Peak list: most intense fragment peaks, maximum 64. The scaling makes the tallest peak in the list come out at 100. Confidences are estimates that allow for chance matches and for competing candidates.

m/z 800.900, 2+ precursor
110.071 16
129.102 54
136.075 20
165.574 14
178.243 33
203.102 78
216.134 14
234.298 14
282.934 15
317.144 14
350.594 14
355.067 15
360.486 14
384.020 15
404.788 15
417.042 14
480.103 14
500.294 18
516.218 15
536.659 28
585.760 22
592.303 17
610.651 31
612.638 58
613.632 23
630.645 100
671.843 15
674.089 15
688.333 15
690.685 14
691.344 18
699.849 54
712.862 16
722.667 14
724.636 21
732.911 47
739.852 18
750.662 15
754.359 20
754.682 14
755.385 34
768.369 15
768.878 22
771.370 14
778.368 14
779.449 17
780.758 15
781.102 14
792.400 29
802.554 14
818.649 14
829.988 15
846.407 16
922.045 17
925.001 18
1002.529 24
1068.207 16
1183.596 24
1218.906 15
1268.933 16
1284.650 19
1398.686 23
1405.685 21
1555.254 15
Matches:
* KSVTCHVKHYTNPS (90%)
Cleavages seen: 5 of 13; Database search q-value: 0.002; Protein match: Immunoglobulin heavy constant alpha 1 (IGHA1, P01876); Protein positions: 81-94; Measured neutral mass: 1599.785 Da
Fragment assignments: 203.102 y2, 317.144 y3, 846.407 y7, 216.134 b2, 755.385 b7, 1183.596 b10, 592.303 b10^2, 1284.650 b11, 1398.686 b12, 699.849 b12^2, 1002.529 b9-H2O, 516.218 int. HYTN, 110.071 imm(H), 136.075 imm(Y)

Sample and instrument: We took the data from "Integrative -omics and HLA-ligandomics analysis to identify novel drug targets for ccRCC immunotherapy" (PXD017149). Sample from Homo sapiens. Sample details: material: tumor tissue; clinical group: clear cell renal cell carcinoma; extract: HLA class II peptides (Tü39 and L243 immunoprecipitation). The experiment did not involve protease digestion of the sample. Spectra were recorded on LTQ Orbitrap using HCD fragmentation.